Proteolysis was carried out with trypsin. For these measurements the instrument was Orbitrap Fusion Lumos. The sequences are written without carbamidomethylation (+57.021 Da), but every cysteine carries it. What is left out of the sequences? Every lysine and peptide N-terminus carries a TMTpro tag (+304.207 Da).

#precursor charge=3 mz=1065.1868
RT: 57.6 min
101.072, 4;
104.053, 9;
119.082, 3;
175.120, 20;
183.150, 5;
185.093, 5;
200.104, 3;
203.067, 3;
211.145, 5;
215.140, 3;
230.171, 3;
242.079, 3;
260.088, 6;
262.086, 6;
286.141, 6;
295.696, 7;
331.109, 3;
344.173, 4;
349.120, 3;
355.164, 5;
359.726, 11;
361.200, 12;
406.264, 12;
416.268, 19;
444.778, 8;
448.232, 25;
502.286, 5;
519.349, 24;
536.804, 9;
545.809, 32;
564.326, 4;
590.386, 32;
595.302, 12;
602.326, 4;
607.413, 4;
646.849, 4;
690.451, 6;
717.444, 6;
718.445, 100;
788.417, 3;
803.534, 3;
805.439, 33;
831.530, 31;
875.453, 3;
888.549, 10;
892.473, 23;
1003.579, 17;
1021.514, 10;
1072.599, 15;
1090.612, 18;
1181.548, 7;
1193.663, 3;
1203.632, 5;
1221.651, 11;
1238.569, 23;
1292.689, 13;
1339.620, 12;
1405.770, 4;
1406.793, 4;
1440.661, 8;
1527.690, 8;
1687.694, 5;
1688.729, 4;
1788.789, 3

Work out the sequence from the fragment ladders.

Precursor m/z = 1065.1868, charge = 3+, neutral mass = 3192.539 Da.

y ions: C-terminus first, starting mass water plus a proton (19.018):
y1 175.120: +156.102 = R
y2 361.200: +186.080 = W
y3 448.232: +87.032 = S
y4 595.302: +147.070 = F
y6 805.439: +210.137 = a gap consistent with L/I + P
y7 892.473: +87.034 = S
y8 1021.514: +129.041 = E
y9 1181.548: +160.034 = C(+57.02)
y10 1238.569: +57.021 = G
y11 1339.620: +101.051 = T
y12 1440.661: +101.041 = T
y13 1527.690: +87.029 = S
Last y ion to whole peptide (MH+): 1665.86 = an unassigned stretch

b ladder, starting at 1.007 for a proton, read from the N-terminus:
b1 406.264: +405.257 = T with the terminal +304.21
b2 519.349: +113.085 = L/I
b3 590.386: +71.037 = A
b4 718.445: +128.059 = Q
b5 831.530: +113.085 = L/I
b6 888.549: +57.019 = G
b7 1003.579: +115.030 = D
b8 1090.612: +87.033 = S
b9 1221.651: +131.039 = M
b10 1292.689: +71.038 = A
b11 1405.770: +113.081 = L/I

b 1405.770 plus y 1527.690 differs from the neutral mass plus two protons by 261.09 = a gap consistent with C(+57.02) + T, or F + N, or M(+15.99) + N

Together the steps give TLAQLGDSMAL[gap 261.09]STTGCES[gap 210.137]FSWR, with each open stretch written as its mass. I and L are not distinguished.

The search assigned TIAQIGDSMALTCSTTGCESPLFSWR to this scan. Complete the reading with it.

The gap of 261.09 is TC(+57.02), calculated 261.078.
The gap of 210.137 is PL, calculated 210.137.
Its calculated mass is 3192.521 Da, and the precursor gives 3192.539.

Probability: 99%
Annotation: b(4) 718.445, y(6) 805.439, b(3) 590.386, b(5) 831.530, y(3) 448.232, b(2) 519.349, y(7) 892.473, y(10) 1238.569, y(1) 175.120, b(8) 1090.612, b(7) 1003.579, b(8)-18 1072.599, b(10) 1292.689, y(2) 361.200, y(11) 1339.620, b(1) 406.264, y(4) 595.302, b(9) 1221.651, y(8) 1021.514, b(6) 888.549, Imm-M 104.053, y(13) 1527.690, y(12) 1440.661, y(9) 1181.548, internal-GDS 260.088, a(4) 690.451, internal-IGD 286.141, internal-TC 262.086, internal-PL 211.145, internal-PL-28 183.150, internal-SP 185.093, b(9)-18 1203.632, b(11) 1405.770, y(2)-17 344.173, Imm-Q 101.072, a(5) 803.534, y(6)-17 788.417, internal-TCS-18 331.109, internal-LT 215.140, y(7)-17 875.453, y(15) 1788.789, internal-AQ 200.104, internal-DS 203.067, a(9) 1193.663, internal-GDS-18 242.079, internal-TCS 349.120